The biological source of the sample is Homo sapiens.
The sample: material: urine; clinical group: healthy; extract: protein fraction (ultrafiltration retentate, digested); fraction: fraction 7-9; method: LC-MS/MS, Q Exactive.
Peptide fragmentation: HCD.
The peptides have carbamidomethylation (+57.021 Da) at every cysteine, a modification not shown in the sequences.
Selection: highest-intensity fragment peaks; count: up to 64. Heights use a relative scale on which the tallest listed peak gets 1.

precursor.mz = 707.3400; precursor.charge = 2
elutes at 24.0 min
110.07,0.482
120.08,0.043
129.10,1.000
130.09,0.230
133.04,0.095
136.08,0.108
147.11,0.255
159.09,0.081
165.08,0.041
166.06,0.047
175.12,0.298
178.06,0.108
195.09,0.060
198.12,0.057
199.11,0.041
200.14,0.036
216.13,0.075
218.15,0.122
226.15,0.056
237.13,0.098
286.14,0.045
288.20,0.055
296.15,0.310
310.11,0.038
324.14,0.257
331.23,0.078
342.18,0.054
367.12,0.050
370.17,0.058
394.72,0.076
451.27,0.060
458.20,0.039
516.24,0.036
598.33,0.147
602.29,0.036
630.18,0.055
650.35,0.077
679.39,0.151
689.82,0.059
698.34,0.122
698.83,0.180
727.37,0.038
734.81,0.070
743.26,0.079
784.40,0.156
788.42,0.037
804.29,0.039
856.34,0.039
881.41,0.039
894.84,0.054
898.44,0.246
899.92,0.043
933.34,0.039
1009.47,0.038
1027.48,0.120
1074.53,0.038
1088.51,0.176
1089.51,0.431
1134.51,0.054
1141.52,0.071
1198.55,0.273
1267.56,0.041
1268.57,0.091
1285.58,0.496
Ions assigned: 120.08 = immonium F, 136.08 = immonium Y, 175.12 = y1, 198.12 = b2-H2O, 199.11 = b2-NH3, 216.13 = b2, 288.20 = y2, 370.17 = b4-NH3, 451.27 = y3, 516.24 = b5, 598.33 = y4, 698.34 = precursor-H2O^2+, 698.83 = precursor-NH3^2+, 727.37 = y5, 784.40 = y6, 881.41 = y7-NH3, 898.44 = y7, 1009.47 = y8-H2O, 1027.48 = y8, 1141.52 = y9, 1198.55 = y10, 1267.56 = y11-H2O, 1285.58 = y11
ID: KSGNENGEFYLR [confident, 99%]
Formula: C61H92N18O21
Precursor mass error: -2.1 ppm
Organism: Homo sapiens
Measured neutral mass: 1412.665 Da